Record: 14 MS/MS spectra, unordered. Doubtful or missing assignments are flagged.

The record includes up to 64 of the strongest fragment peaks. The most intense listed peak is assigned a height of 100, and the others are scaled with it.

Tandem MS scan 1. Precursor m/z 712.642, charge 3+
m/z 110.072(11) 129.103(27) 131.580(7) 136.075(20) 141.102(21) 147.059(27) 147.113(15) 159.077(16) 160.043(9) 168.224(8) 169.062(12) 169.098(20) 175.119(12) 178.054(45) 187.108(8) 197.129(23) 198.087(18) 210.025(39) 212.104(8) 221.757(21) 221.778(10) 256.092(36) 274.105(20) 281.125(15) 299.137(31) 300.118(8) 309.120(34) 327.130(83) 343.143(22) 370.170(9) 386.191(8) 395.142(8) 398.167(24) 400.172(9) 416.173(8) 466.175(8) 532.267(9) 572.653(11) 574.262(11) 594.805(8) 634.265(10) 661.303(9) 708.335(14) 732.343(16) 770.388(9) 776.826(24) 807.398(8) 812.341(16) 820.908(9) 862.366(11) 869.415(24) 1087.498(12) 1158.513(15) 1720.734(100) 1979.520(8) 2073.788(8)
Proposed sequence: EGSAAPAC[Propionamide]GYASMHAEQQEK
Chance of being right: 0.65
Other candidates: -
Matched peaks: 110.07 is imm H, 129.10 is y1-18, 136.08 is imm Y, 141.10 is internal AP-28, 147.11 is y1, 159.08 is a2, 169.06 is b2-18, 169.10 is internal AP, 256.09 is b3-18, 274.11 is b3, 327.13 is b4-18, 343.14 is internal PAC[Propionamide], 398.17 is b5-18, 416.17 is b5, 466.18 is internal AC[Propionamide]GY, 532.27 is y4, 634.27 is internal PAC[Propionamide]GYA, 661.30 is y5, 732.34 is y6, 776.83 is y13^2+, 812.34 is y14^2+, 869.42 is y7, 1087.50 is y9, 1158.51 is y10, 1720.73 is y15

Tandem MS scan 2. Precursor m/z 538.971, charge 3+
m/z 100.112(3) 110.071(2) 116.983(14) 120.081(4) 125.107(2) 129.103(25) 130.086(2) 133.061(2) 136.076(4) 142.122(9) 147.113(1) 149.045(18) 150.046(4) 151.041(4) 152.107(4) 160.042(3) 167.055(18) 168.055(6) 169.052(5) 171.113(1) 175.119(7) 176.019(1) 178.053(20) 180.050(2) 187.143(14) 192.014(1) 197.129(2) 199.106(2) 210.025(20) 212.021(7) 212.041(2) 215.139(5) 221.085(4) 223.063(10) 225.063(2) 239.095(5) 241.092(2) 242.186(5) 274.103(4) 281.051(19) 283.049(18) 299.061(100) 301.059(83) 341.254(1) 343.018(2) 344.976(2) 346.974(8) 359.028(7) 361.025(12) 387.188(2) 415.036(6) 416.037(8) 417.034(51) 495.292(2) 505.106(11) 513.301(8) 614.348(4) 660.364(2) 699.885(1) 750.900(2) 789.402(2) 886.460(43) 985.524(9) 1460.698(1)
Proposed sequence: LTGDLKVPEEEVKR as its M+2 isotope
Chance of being right: 0.90
Other candidates: -
Chemical formula: C70H121N19O24 | Calculated monoisotopic mass: 1611.8832 Da | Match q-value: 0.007 | Residues the ladder does not order: L1-T2, G3-D4, L5-K6, E10-K13
Matched peaks: 175.12 is y1, 187.14 is a2, 197.13 is b2-18, 215.14 is b2, 387.19 is b4, 660.36 is y5, 699.89 is y12^2+, 789.40 is y6, 886.46 is y7, 985.52 is y8

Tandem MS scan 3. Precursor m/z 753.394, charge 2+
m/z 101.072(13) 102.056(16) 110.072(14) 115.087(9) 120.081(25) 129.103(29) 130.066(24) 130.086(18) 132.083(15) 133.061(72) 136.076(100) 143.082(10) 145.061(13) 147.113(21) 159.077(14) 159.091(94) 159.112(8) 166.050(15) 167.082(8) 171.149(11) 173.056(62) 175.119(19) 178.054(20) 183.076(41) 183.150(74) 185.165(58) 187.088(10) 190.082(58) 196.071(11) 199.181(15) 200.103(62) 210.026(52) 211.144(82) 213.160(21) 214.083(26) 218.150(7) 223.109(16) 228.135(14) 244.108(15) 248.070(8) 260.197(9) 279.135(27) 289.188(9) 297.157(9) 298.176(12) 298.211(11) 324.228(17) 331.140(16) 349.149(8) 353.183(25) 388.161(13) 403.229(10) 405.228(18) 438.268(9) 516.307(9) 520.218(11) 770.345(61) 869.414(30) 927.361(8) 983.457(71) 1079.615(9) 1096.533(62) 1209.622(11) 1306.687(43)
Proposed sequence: AQPLLNVSYDVMR
Chance of being right: 0.99
Other candidates: -
Chemical formula: C66H108N18O20S | Calculated monoisotopic mass: 1504.7708 Da | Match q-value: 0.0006 | Residues the ladder does not order: A1-Q2, S8-D10, V11-M12
Matched peaks: 101.07 is imm Q, 136.08 is imm Y, 175.12 is y1, 183.08 is b2-17, 200.10 is b2, 297.16 is b3, 324.23 is internal PLL, 405.23 is y3, 438.27 is internal PLLN, 770.35 is y6, 869.41 is y7, 983.46 is y8, 1096.53 is y9, 1209.62 is y10, 1306.69 is y11

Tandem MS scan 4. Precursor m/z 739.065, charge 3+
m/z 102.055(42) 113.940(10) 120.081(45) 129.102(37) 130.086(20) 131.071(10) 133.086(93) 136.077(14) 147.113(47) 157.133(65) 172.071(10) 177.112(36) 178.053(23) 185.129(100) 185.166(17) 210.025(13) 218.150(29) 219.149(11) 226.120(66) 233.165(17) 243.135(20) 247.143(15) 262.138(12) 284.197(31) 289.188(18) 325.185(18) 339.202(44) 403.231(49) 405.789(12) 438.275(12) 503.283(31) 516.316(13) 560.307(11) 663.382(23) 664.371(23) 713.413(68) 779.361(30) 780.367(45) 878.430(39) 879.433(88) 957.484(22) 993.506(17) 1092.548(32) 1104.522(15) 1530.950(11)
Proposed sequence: ALVFEPQLVLM[Oxidation]DEPLGALDK as its M+1 isotope
Chance of being right: 0.90
Other candidates: -
Chemical formula: C101H164N22O31S | Calculated monoisotopic mass: 2213.1654 Da | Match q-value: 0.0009 | Residues the ladder does not order: A1-L2, F4-E5, P6-L10, D12-E13, P14-L15, G16-L18
Matched peaks: 102.06 is imm E, 120.08 is imm F, 129.10 is y1-18, 130.09 is y1-17, 147.11 is y1, 157.13 is a2, 185.13 is b2, 262.14 is y2, 284.20 is b3, 339.20 is internal PQL, 503.28 is y5, 560.31 is b5, 713.41 is y7, 957.48 is y9, 1104.52 is y10

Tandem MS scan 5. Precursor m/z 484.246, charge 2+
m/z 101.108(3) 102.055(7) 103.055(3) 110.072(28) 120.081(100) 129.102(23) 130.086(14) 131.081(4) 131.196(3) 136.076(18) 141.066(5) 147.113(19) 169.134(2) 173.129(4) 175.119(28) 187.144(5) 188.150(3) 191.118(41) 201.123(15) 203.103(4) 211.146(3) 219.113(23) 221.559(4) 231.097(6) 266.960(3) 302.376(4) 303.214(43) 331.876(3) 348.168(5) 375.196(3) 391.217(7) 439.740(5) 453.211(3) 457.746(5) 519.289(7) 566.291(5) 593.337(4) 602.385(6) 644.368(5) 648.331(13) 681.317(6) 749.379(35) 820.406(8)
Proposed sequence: FATETDKR
Chance of being right: 0.99
Other candidates: -
Chemical formula: C41H66N12O15 | Calculated monoisotopic mass: 966.4771 Da | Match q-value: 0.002 | Residues the ladder does not order: F1-A2, T5-D6
Matched peaks: 101.11 is imm K, 102.06 is imm E, 120.08 is imm F, 175.12 is y1, 191.12 is a2, 203.10 is internal TE-28, 219.11 is b2, 231.10 is internal TE, 303.21 is y2, 375.20 is y6^2+, 519.29 is y4, 648.33 is y5, 749.38 is y6

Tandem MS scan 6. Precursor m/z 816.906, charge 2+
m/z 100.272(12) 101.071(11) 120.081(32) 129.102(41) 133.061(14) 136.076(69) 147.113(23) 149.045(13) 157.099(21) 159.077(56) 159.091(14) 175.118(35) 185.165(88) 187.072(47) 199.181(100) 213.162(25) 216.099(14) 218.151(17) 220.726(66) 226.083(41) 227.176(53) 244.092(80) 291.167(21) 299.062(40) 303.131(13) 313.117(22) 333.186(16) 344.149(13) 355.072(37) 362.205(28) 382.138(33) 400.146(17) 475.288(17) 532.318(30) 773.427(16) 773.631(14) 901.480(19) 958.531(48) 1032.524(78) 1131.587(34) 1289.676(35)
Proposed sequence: ENVSAVMQQLAQASR as its M+1 isotope
Chance of being right: 0.70
Other candidates: EN[Deamidated]VSAVMQQLAQASR, probability 0.20
Matched peaks (top candidate): 101.07 is imm Q, 175.12 is y1, 216.10 is a2, 226.08 is b2-18, 244.09 is b2, 333.19 is y3, 773.43 is y7, 901.48 is y8, 1032.52 is y9, 1131.59 is y10, 1289.68 is y12

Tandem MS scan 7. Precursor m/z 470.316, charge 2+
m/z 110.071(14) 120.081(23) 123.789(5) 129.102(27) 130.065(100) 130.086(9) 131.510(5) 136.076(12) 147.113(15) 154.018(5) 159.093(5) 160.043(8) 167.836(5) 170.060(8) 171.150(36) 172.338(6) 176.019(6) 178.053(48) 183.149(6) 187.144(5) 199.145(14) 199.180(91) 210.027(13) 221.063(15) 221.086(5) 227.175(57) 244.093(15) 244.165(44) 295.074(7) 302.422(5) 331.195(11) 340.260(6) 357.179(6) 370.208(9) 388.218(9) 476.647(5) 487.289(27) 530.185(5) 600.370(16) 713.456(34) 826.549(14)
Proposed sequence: ILLIVGSPK
Chance of being right: 0.70
Other candidates: ILLVIGSPK, probability 0.30
Matched peaks (top candidate): 129.10 is y1-18, 130.09 is y1-17, 147.11 is y1, 199.18 is a2, 227.18 is b2, 244.17 is y2, 331.20 is y3, 340.26 is b3, 370.21 is y4-18, 388.22 is y4, 487.29 is y5, 600.37 is y6, 713.46 is y7

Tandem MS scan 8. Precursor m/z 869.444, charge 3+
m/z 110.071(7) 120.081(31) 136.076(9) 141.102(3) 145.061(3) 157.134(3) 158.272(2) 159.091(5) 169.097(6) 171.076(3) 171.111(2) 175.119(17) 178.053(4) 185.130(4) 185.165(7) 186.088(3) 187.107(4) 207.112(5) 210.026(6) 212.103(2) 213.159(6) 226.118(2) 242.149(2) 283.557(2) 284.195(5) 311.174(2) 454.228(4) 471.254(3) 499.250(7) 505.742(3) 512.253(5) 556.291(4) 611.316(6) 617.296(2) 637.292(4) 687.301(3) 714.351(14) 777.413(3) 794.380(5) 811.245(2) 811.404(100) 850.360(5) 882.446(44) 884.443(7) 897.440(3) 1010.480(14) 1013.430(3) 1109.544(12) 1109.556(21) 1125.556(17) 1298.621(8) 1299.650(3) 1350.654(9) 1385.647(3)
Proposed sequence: VN[Deamidated]GNLPTQANVSTALGSVAPPANAADR
Chance of being right: 0.75
Other candidates: VNGN[Deamidated]LPTQANVSTALGSVAPPANAADR, probability 0.15
Matched peaks (top candidate): 141.10 is internal AP-28, 145.06 is internal GS, 157.13 is internal AL-28, 169.10 is internal AP, 171.11 is internal LG, 175.12 is y1, 185.13 is internal AL, 186.09 is internal AN, 187.11 is a2, 242.15 is internal ALG, 471.25 is a5, 499.25 is b5, 611.32 is y13-17^2+, 617.30 is y6, 714.35 is y7, 794.38 is y8-17, 811.40 is y8, 882.45 is y9, 1010.48 is b10, 1109.56 is b11, 1125.56 is y12, 1350.65 is b14-18

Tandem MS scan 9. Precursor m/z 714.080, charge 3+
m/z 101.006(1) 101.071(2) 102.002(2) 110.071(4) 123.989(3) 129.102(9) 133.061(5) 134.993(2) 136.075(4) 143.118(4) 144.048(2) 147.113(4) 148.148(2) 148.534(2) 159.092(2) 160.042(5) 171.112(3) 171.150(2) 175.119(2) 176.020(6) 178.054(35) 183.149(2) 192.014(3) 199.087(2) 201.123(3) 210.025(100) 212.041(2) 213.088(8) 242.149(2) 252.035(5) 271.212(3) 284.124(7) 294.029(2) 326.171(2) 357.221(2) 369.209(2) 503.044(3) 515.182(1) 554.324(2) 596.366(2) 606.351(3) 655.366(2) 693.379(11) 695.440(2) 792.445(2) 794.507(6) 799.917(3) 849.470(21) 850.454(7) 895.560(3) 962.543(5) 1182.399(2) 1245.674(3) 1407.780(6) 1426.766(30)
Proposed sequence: unassigned

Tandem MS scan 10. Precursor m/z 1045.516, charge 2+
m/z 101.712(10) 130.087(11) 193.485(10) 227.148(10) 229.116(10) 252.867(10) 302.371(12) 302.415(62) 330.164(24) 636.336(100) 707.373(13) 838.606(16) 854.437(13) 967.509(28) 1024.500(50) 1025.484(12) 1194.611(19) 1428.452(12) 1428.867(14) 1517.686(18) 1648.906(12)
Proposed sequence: LTDLEC[Carbamidomethyl]YNLIFAPGFSTK as its M+1 isotope
Chance of being right: 0.60
Other candidates: LTDLEC[Carbamidomethyl]YN[Deamidated]LIFAPGFSTK, probability 0.30
Matched peaks (top candidate): 130.09 is y1-17, 229.12 is internal DL, 330.16 is b3, 636.34 is y6, 707.37 is y7, 854.44 is y8, 967.51 is y9

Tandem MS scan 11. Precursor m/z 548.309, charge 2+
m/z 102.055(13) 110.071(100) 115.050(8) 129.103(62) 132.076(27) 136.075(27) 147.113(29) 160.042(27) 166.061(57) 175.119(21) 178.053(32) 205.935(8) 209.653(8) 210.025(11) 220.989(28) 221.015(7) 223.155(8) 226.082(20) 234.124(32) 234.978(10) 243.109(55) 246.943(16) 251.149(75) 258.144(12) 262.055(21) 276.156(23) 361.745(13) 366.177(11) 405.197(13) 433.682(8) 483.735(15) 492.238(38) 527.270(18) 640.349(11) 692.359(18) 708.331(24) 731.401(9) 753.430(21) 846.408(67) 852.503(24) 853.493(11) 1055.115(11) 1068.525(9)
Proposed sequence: NQVLLSQHR as its M+1 isotope
Chance of being right: 0.99
Other candidates: -
Chemical formula: C46H79N17O14 | Calculated monoisotopic mass: 1093.5992 Da | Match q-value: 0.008 | Residues the ladder does not order: N1-Q2, S6-H8
Matched peaks: 110.07 is imm H, 175.12 is y1, 226.08 is b2-17, 243.11 is b2, 527.27 is y4, 640.35 is y5, 753.43 is y6, 852.50 is y7

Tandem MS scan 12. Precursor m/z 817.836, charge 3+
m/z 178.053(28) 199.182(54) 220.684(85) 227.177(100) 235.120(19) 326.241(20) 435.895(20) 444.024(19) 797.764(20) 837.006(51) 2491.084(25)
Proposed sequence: LIVAATPIPHAEILELIKPTLAK
Chance of being right: 0.30
Other candidates: LLVAATPIPHAEILELIKPTLAK, probability 0.30
Matched peaks (top candidate): 199.18 is a2, 227.18 is b2, 235.12 is internal PH, 326.24 is b3, 837.01 is y15^2+

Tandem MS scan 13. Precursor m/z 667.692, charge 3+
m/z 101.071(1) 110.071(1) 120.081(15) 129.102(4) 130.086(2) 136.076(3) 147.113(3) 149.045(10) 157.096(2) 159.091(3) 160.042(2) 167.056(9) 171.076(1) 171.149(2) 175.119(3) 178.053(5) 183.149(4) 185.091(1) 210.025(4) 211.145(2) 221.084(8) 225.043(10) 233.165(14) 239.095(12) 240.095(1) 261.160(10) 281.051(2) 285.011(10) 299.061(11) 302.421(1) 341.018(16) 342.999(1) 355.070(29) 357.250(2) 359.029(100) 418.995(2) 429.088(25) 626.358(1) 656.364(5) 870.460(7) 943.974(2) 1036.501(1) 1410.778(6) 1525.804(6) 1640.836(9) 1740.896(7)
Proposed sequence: LFVDDVGERPSQVIQAAR as its M+1 isotope
Chance of being right: 0.90
Other candidates: -
Chemical formula: C87H142N26O28 | Calculated monoisotopic mass: 1999.0487 Da | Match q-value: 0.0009 | Residues the ladder does not order: G7-A17
Matched peaks: 101.07 is imm Q, 120.08 is imm F, 175.12 is y1, 233.17 is a2, 261.16 is b2, 656.36 is y12^2+, 870.46 is y16^2+, 943.97 is y17^2+, 1410.78 is y13, 1525.80 is y14, 1640.84 is y15

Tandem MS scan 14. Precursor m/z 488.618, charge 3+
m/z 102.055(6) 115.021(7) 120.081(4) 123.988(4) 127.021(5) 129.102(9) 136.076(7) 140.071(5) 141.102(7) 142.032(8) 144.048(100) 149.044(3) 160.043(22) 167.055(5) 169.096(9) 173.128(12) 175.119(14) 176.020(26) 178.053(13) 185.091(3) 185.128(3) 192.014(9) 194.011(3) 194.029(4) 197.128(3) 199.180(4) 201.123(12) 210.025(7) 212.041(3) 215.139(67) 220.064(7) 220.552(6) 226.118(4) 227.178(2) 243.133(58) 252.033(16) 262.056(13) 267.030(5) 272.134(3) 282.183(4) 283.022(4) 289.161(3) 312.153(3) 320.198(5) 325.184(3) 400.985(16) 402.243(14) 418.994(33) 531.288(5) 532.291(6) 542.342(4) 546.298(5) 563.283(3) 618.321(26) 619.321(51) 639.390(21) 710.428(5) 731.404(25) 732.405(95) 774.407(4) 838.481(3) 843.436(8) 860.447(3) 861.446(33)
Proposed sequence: ETPALLQAPAAKPR as its M+1 isotope
Chance of being right: 0.45
Other candidates: -
Matched peaks: 102.06 is a1, 175.12 is y1, 320.20 is y6^2+, 542.34 is y5, 639.39 is y6, 710.43 is y7, 838.48 is y8

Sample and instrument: The digestion used trypsin. The data come from Orbitrap Fusion. These are deconvoluted peaks, so an ion of higher charge, the precursor included, can appear at its 1+ m/z.